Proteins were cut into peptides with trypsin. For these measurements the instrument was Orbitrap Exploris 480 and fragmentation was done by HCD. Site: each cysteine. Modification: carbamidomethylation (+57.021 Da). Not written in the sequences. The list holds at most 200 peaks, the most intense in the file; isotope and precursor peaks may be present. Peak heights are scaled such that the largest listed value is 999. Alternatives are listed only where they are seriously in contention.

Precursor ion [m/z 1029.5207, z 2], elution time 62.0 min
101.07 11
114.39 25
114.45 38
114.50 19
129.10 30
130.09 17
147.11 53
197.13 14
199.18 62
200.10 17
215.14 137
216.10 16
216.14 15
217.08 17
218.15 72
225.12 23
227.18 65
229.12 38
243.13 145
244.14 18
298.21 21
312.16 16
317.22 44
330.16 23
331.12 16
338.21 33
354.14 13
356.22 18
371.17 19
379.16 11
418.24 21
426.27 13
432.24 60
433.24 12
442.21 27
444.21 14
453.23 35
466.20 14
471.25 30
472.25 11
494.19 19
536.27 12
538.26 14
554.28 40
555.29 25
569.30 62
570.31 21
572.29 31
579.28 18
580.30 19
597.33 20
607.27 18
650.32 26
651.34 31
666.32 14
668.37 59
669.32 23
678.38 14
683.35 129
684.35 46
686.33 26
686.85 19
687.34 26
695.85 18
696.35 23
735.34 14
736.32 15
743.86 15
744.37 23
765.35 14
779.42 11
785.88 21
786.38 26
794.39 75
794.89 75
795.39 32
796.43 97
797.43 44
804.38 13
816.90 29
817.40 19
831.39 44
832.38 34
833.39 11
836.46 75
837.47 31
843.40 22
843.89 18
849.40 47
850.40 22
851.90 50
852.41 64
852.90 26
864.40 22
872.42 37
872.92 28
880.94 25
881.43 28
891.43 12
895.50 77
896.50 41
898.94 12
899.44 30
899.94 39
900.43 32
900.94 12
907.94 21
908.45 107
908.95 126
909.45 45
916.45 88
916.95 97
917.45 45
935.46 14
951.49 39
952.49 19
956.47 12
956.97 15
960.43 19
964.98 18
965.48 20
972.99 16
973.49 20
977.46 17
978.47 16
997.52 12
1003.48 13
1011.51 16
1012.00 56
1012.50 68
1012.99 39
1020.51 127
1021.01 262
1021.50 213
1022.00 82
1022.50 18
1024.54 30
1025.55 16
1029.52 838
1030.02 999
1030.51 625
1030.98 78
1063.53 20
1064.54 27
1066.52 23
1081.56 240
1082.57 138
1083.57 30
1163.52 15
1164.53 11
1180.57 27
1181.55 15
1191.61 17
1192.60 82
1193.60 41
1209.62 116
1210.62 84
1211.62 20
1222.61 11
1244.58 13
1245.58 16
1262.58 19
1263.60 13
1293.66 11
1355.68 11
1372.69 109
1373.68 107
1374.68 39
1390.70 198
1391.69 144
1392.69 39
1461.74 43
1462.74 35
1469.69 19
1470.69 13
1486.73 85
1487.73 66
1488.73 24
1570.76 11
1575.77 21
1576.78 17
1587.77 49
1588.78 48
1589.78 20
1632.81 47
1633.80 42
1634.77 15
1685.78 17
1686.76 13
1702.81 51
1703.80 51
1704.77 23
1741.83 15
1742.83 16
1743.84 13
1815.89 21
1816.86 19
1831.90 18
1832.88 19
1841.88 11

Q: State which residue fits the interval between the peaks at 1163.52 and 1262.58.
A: The residue mass of valine (V) is 99.07, which matches the gap of 99.06.

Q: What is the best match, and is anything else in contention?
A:
* EILDTNYQGEVINHDVAK 0.90

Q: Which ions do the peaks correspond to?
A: 1030.02 (precursor++ 13C); 1029.52 (precursor++); 1021.01 (precursor-H2O++ 13C); 1081.56 (y10); 1021.50 (precursor-H2O++ 13C2); 243.13 (b2); 1082.57 (y10 13C); 215.14 (a2); 683.35 (y6); 1020.51 (precursor-H2O++); 908.95 (y16++ 13C); 1209.62 (y11); 1372.69 (y12); 908.45 (y16++); 1373.68 (y12 13C); 796.43 (y7); 1486.73 (y13); 1210.62 (y11 13C); 1022.00 (precursor-H2O++ 13C3); 1192.60 (y11-NH3); 895.50 (y8); 794.39 (y14++); 794.89 (y14++ 13C); 218.15 (y2); 1487.73 (y13 13C); 852.41 (y15++ 13C); 569.30 (y5); 432.24 (y4); 147.11 (y1); 1702.81 (y15); 851.90 (y15++); 1587.77 (y14); 1588.78 (y14 13C); 849.40 (b7); 684.35 (y6 13C); 909.45 (y16++ 13C2); 831.39 (b7-H2O); 317.22 (y3); 797.43 (y7 13C); 896.50 (y8 13C); 1193.60 (y11-NH3 13C); 554.28 (b5-H2O); 1374.68 (y12 13C2); 899.94 (y16-NH3++); 229.12 (internal-LD); 453.23 (b4-H2O); 338.21 (b3-H2O); 795.39 (y14++ 13C2); 900.43 (y16-NH3++ 13C); 572.29 (b5); 129.10 (y1-H2O); 1083.57 (y10 13C2); 899.44 (y16-H2O++); 1024.54 (y9); 471.25 (b4); 1064.54 (y10-NH3); 852.90 (y15++ 13C2); 686.33 (b6); 786.38 (y14-NH3++ 13C); 1488.73 (y13 13C2); 744.37 (y13++ 13C); 225.12 (b2-H2O); 330.16 (internal-LDT); 850.40 (b7 13C); 785.88 (y14-NH3++); 1815.89 (y16); 570.31 (y5 13C); 1589.78 (y14 13C2); 965.48 (y17++ 13C); 1211.62 (y11 13C2); 494.19 (internal-DTNY); 1469.69 (y13-NH3); 686.85 (y12++); 960.43 (b8-NH3); 1262.58 (b11); 244.14 (b2 13C); 964.98 (y17++); 1191.61 (y11-H2O); 1685.78 (y15-NH3); 977.46 (b8); 217.08 (internal-DT); 130.09 (y1-NH3); 312.16 (internal-LDT-H2O); 331.12 (internal-DTN); 1025.55 (y9 13C); 978.47 (b8 13C); 216.10 (internal-TN); 1245.58 (b11-H2O 13C); 1163.52 (b10); 743.86 (y13++); 216.14 (a2 13C); 444.21 (internal-LDTN); 666.32 (y6-NH3); 1244.58 (b11-H2O); 1470.69 (y13-NH3 13C); 433.24 (y4 13C); 900.94 (y16-NH3++ 13C2); 1570.76 (y14-NH3); 379.16 (internal-TNY); 101.07 (imm Q); 472.25 (b4 13C)
Probable second peptide in the scan: IIAQGNAPLNDDGTFIRDK, 2+, precursor 1029.53. Ions: 227.18 (b2); 298.21 (b3); 418.24 (y3); 426.27 (b4); 597.33 (b6); 668.37 (b7); 836.46 (y7); 951.49 (y8); 1222.61 (b12); 1390.70 (y12); 1461.74 (y13); 1575.77 (y14); 1632.81 (y15); 1831.90 (y17)